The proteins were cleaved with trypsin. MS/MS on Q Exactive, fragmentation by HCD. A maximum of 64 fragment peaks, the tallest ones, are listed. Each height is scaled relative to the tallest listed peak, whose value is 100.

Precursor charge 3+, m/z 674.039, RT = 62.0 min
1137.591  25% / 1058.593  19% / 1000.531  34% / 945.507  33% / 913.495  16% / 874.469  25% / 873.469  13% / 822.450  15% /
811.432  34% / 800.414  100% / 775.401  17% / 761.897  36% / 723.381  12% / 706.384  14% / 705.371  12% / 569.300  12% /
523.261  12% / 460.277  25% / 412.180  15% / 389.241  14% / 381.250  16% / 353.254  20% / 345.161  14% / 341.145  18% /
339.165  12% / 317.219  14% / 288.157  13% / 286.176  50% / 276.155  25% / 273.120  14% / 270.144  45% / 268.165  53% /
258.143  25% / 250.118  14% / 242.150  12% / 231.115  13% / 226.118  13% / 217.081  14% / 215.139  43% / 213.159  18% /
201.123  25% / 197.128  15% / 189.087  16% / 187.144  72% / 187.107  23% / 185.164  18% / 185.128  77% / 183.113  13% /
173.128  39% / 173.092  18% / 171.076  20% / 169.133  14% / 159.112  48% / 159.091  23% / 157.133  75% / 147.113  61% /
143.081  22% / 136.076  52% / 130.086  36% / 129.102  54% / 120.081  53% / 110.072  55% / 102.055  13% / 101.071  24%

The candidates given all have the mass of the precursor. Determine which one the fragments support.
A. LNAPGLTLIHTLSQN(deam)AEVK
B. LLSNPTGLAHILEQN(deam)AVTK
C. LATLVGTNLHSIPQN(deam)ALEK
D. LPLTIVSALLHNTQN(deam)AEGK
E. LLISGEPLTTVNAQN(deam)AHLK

C
Matches among the b and y ions: 1 for A, 1 for B, 14 for C, 1 for D and 1 for E.

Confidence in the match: strong
Close rivals: LATLVGTNLHSIPQ(deam)NALEK, very weak
Fragment assignments (top candidate):
101.071 → imm. Q
102.055 → imm. E
110.072 → imm. H
129.102 → y1-H2O
130.086 → y1-NH3
147.113 → y1
157.133 → a2
173.092 → int(AT)
173.128 → int(SI-CO)
183.113 → int(SI-H2O)
185.128 → b2
185.164 → int(LV-CO)
187.144 → int(TL-CO)
197.128 → int(TL-H2O)
201.123 → int(SI)
213.159 → int(LV)
215.139 → int(TL)
226.118 → int(PQ)
258.143 → y2-H2O
268.165 → b3-H2O
273.120 → int(GTN)
276.155 → y2
286.176 → b3
288.157 → y5++
341.145 → int(PQN(deam))
381.250 → b4-H2O
389.241 → y3
412.180 → int(PQN(deam)A)
460.277 → y4
569.300 → y10++
761.897 → y14++
800.414 → y7
811.432 → y15++
913.495 → y8
945.507 → y18-NH3++
1000.531 → y9
1137.591 → y10